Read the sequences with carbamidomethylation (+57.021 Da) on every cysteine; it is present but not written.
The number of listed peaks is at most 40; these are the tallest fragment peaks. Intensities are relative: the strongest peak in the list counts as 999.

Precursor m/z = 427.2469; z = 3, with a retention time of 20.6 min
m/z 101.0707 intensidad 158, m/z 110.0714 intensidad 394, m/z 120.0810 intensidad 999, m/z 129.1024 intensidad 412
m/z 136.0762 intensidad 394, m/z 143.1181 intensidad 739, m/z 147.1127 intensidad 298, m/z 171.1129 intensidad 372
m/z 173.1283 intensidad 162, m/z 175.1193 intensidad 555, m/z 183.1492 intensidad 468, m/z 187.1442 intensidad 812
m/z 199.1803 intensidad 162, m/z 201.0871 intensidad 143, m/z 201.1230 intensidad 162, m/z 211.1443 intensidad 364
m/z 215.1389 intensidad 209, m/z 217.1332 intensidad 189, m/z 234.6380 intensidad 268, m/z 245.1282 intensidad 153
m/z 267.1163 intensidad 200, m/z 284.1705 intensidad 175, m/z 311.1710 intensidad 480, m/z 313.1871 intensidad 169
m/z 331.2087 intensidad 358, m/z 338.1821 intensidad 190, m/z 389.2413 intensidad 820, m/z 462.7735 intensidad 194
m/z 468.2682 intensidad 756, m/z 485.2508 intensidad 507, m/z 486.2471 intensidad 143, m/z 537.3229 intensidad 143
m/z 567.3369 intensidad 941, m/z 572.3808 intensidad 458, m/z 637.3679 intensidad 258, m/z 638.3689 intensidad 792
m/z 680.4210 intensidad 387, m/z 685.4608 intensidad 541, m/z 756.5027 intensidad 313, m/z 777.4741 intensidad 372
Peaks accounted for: 175.12 (y(1)) | 331.21 (y(3)) | 468.27 (y(4)) | 234.64 (y(4)^2+) | 567.34 (y(5)) | 284.17 (y(5)^2+) | 680.42 (y(6)) | 777.47 (y(7)) | 389.24 (y(7)^2+) | 462.77 (y(8)^2+) | 338.18 (b(4)-H2O) | 485.25 (b(5)-H2O) | 101.07 (a(1)) | 143.12 (internal GI-CO) | 171.11 (internal GI) | 183.15 (internal PI-CO) | 211.14 (internal PI) | 217.13 (internal FP-CO) | 245.13 (internal FP) | 110.07 (imm(H)) | 120.08 (imm(F))
Peptide call: QGGIFPIVHGVR
ID confidence: 99%
Modified residues: none
Theoretical neutral mass: 1278.7197 Da
Precursor error: -0.6 ppm
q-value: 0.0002
From protein: Cyclic nucleotide-binding domain-containing protein (VC_0300, Q9KV57)
Protein's organism: Vibrio cholerae
Precursor neutral mass: 1278.719 Da
Stretches of unproven order: Q1-I4, G10-V11

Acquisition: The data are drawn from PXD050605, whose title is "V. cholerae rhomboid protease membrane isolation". Sample: Vibrio cholerae O1 biovar El Tor str. N16961. Recorded for this sample: strain: N16961; material: membrane fraction; fraction: gel band 10. Cleaved with trypsin. Instrument used: Orbitrap Fusion Lumos.